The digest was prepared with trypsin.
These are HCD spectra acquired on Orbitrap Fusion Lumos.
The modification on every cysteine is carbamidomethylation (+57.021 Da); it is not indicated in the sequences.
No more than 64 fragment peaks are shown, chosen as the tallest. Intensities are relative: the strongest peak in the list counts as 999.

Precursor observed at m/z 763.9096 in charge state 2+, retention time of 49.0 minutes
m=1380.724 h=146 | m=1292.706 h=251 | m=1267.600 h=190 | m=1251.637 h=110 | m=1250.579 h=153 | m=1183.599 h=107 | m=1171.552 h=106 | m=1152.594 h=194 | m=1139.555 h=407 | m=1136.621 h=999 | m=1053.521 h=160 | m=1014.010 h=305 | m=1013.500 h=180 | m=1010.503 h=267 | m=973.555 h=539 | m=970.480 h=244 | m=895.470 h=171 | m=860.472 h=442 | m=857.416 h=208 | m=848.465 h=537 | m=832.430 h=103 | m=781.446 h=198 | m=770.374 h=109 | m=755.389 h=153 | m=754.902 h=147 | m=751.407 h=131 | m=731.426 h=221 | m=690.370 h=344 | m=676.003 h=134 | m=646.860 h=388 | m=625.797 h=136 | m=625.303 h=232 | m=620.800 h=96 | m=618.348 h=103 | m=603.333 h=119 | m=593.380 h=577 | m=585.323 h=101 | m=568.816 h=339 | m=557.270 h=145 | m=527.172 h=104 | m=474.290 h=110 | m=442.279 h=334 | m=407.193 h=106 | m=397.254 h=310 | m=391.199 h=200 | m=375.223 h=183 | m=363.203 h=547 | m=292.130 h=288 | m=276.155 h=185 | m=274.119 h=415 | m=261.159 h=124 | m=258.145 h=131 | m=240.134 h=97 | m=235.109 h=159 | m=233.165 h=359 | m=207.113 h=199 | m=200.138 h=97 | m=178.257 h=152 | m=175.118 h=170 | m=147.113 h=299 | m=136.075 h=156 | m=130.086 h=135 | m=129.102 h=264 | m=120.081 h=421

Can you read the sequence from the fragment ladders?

A neutral mass of 1525.805 Da follows from the precursor at m/z 763.9096 with charge 2+.

From a start of water plus a proton (19.018), the y ions read from the C-terminal end:
y1 147.113: +128.095 = K
y2 276.155: +129.042 = E
y3 375.223: +99.068 = V
y4 474.290: +99.067 = V
y5 603.333: +129.043 = E
y6 731.426: +128.093 = K
y7 860.472: +129.046 = E
y8 973.555: +113.083 = L/I
y9 1136.621: +163.066 = Y
y? 1292.706: +156.085 = possibly R, or G + V
From the final y ion to the full peptide (MH+): 234.11 = possibly A + Y, or F + S, or H + P

Take a proton (1.007) as the start and read the b series from the N-terminus:
b2 235.109: +234.102 = possibly A + Y, or F + S, or H + P
b3 292.130: +57.021 = G
b4 391.199: +99.069 = V
b? 1053.521: +662.322 = residues left unassigned
b? 1152.594: +99.073 = V
b? 1380.724: +228.130 = possibly D + L/I, or E + V
From the last b ion to the whole peptide (MH+, less water): 128.08 = K

Putting the steps together: [gap 234.102]GVYLEKEVVEK. This is not a full sequence. Leu and Ile weigh the same, so both are written L.

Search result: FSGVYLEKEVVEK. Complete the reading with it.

234.102 Da is FS, whose residues add up to 234.100.
The peptide's calculated mass is 1525.803 Da.

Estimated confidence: secure, 99%
What each peak is: 120.08 immonium F | 129.10 y1-H2O+ | 130.09 y1-NH3+ | 136.08 immonium Y | 147.11 y1+ | 207.11 a2+ | 235.11 b2+ | 258.15 y2-H2O+ | 274.12 b3-H2O+ | 276.16 y2+ | 292.13 b3+ | 363.20 a4+ | 375.22 y3+ | 391.20 b4+ | 407.19 SGVY internal | 474.29 y4+ | 568.82 y9++ | 585.32 y5-H2O+ | 603.33 y5+ | 618.35 y10++ | 646.86 y11++ | 690.37 y12++ | 731.43 y6+ | 754.90 precursor-H2O++ | 755.39 precursor-NH3++ | 860.47 y7+ | 973.56 y8+ | 1053.52 b9+ | 1136.62 y9+ | 1152.59 b10+ | 1292.71 y11+ | 1380.72 b12+
Another precursor seems to contribute: LFQEDNGMPVHLK, charge 2, m/z 764.38; its peaks: 261.16 b2+ | 397.25 y3+ | 593.38 y5+ | 1010.50 y9+ | 1139.56 y10+